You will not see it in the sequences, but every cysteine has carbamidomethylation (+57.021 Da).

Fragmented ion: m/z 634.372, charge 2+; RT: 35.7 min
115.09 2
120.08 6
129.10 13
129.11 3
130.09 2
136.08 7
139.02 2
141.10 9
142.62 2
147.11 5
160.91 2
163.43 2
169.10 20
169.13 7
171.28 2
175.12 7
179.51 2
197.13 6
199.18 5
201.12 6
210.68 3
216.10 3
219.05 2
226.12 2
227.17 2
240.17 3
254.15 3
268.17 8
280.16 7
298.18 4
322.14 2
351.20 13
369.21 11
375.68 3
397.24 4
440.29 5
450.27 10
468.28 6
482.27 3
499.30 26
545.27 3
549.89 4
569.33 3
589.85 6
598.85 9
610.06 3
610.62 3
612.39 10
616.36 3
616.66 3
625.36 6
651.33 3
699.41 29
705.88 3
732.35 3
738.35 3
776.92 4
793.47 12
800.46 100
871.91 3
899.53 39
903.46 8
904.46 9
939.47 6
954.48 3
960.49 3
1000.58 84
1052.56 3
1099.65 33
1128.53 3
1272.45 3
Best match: APVTVTSLPAGVR
Confidence: 99%
Lower-ranked matches: -
Mods: none; Intensity explained: 74%; Backbone bonds with an ion: 9 of 12; Protein: Host cell factor 1 (HCFC1, P51610); Taxon: Homo sapiens; Residues whose order the peaks leave open: P9-V12
Ions assigned:
141.10: a2
169.10: b2
169.13: internal PV-CO
175.12: y1
197.13: internal PV
201.12: internal VT
226.12: internal PAG
240.17: a3
268.17: b3
280.16: internal PVT-H2O
298.18: internal PVT
351.20: b4-H2O
369.21: b4
440.29: a5
450.27: y9^2+
468.28: b5
482.27: y5-NH3
499.30: y5
569.33: b6
589.85: y12-H2O^2+
598.85: y12^2+
612.39: y6
625.36: p-H2O^2+
699.41: y7
800.46: y8
899.53: y9
1000.58: y10
1099.65: y11

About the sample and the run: Sample: Homo sapiens. Recorded for this sample: strain: JVM2; material: nuclear protein extract; genotype: BioID2-SOX11 fusion; treatment: doxycycline 0.1 ug/mL and biotin 50 uM; time: 24 h; extract: streptavidin pull-down of biotinylated proteins. Digest: trypsin. MS2 spectra: HCD, acquired on Orbitrap Fusion Lumos.